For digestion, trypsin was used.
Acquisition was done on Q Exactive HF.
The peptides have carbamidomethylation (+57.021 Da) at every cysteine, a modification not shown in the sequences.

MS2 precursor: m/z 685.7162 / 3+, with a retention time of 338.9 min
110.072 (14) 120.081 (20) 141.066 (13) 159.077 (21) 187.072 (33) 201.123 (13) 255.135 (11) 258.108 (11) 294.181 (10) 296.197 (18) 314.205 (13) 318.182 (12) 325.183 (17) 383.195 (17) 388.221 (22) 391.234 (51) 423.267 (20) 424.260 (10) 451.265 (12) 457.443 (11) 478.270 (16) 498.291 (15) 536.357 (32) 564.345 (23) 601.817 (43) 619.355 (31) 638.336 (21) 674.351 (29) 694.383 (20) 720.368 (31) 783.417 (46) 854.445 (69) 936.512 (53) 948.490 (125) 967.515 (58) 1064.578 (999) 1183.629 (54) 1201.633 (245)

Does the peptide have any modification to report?
No.

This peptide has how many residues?
20 residues in total.

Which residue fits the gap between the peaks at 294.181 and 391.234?
The gap equals 97.053 and corresponds to proline (P), which has a residue mass of 97.053.

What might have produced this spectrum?
GEAGLLSLLHPLAFASSPFK (99%)

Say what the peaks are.
y2 294.181; y3 391.234; y4 478.270; y7 783.417; y8 854.445; y9 967.515; y10 1064.578; y11 1201.633; b2 187.072; b3 258.108; y7-H2O++ 383.195; y11-H2O 1183.629; a2 159.077; internal LS 201.123; internal LLS-H2O 296.197; internal LLS 314.205; internal SLLH 451.265; immonium H 110.072; immonium F 120.081

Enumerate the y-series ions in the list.
y2, y3, y4, y7, y8, y9, y10 and y11.

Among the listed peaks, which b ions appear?
b2 and b3.